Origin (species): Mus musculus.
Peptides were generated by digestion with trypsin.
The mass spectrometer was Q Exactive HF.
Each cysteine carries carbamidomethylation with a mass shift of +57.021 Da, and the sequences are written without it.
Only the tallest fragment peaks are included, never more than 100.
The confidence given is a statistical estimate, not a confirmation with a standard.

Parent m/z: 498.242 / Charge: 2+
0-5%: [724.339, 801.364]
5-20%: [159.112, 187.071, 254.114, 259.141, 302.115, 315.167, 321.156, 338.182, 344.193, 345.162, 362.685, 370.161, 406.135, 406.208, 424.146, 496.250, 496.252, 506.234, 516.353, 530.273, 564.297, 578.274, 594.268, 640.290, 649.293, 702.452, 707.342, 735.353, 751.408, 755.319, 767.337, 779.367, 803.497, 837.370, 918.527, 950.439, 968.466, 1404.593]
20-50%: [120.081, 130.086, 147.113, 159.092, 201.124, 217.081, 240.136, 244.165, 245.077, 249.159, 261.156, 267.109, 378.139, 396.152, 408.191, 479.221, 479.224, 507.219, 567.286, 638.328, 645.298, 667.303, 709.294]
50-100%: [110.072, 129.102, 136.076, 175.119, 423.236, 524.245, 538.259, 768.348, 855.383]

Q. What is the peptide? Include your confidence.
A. DELAASAYR
Assignment confidence: very strong

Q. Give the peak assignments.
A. 136.076 (imm(Y)) | 175.119 (y1) | 245.077 (b2) | 567.286 (y5) | 638.328 (y6) | 217.081 (a2) | 479.224 (y4-NH3) | 751.408 (y7) | 496.252 (y4) | 338.182 (y2) | 321.156 (y2-NH3) | 640.290 (b7-H2O)

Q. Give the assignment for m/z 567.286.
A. The ion y5 gives the peak at m/z 567.286; it corresponds to the last 5 residues (ASAYR), charge 1+.

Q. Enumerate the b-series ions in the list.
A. b2.